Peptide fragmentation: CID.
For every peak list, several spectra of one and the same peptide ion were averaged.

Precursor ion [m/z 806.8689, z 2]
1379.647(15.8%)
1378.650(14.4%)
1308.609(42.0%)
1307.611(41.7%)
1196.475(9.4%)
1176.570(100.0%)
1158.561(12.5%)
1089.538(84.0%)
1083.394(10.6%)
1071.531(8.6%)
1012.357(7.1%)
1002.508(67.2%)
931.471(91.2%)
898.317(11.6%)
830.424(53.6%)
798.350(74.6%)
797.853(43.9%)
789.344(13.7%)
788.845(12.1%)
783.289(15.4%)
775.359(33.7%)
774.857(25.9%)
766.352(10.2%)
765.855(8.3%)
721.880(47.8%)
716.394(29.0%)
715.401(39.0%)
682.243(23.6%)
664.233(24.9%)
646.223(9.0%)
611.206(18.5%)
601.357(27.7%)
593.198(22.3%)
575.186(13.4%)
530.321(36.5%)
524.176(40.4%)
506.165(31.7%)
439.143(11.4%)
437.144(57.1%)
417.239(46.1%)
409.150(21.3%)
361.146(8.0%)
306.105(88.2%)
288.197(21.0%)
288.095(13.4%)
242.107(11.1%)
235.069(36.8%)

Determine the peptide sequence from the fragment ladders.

Since the precursor at m/z 806.8689 has charge 2+, its neutral mass is 1611.723 Da.

y ions read from the C-terminal end; the starting point is water plus a proton (19.018):
y2 288.197: +269.179 = a mass that would fit L/I + R
y3 417.239: +129.042 = E
y4 530.321: +113.082 = L/I
y5 601.357: +71.036 = A
y6 715.401: +114.044 = N
y7 830.424: +115.023 = D
y8 931.471: +101.047 = T
y9 1002.508: +71.037 = A
y10 1089.538: +87.030 = S
y11 1176.570: +87.032 = S
y12 1307.611: +131.041 = M
y13 1378.650: +71.039 = A
Step from the last y ion to MH+: 234.08 = a mass that would fit A + Y, or F + S, or M(+15.99) + S

b series, N-terminal residue first, counted from a proton (1.007):
b2 235.069: +234.062 = a mass that would fit C + M, or M(+15.99) + S
b3 306.105: +71.036 = A
b4 437.144: +131.039 = M
b5 524.176: +87.032 = S
b6 611.206: +87.030 = S
b7 682.243: +71.037 = A
b8 783.289: +101.046 = T
b9 898.317: +115.028 = D
b10 1012.357: +114.040 = N
b11 1083.394: +71.037 = A
b12 1196.475: +113.081 = L/I
The gap from the last b ion to the whole peptide (MH+, less water) is 398.24, which corresponds to a gap, left open

That gives <gap 234.062>AMSSATDNALE<gap 269.179>; these steps do not settle the rest. Any L could be I.

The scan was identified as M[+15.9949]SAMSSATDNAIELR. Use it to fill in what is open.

The gap of 234.062 is M[+15.9949]S, calculated 234.067.
The gap of 269.179 is LR, calculated 269.185.
Total: 1611.723 Da calculated, 1611.723 Da from the precursor.

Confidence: secure, 99%
Labelled peaks: 288.197 [y2] | 417.239 [y3] | 530.321 [y4] | 601.357 [y5] | 715.401 [y6] | 830.424 [y7] | 931.471 [y8] | 1002.508 [y9] | 1089.538 [y10] | 1176.570 [y11] | 1307.611 [y12] | 1378.650 [y13] | 235.069 [b2] | 306.105 [b3] | 437.144 [b4] | 524.176 [b5] | 611.206 [b6] | 682.243 [b7] | 783.289 [b8] | 898.317 [b9] | 1012.357 [b10] | 1083.394 [b11] | 1196.475 [b12] | 1071.531 [y10-H2O] | 1158.561 [y11-H2O] | 242.107 [b3-CH4SO] | 288.095 [b3-H2O] | 506.165 [b5-H2O] | 593.198 [b6-H2O] | 664.233 [b7-H2O] | 409.150 [a4] | 774.857 [p-CH4SO^2] | 797.853 [p-H2O^2] | 798.350 [p-NH3^2] | 716.394 [y6 M+1] | 775.359 [p-CH4SO^2 M+1] | 1308.609 [y12 M+1] | 1379.647 [y13 M+1]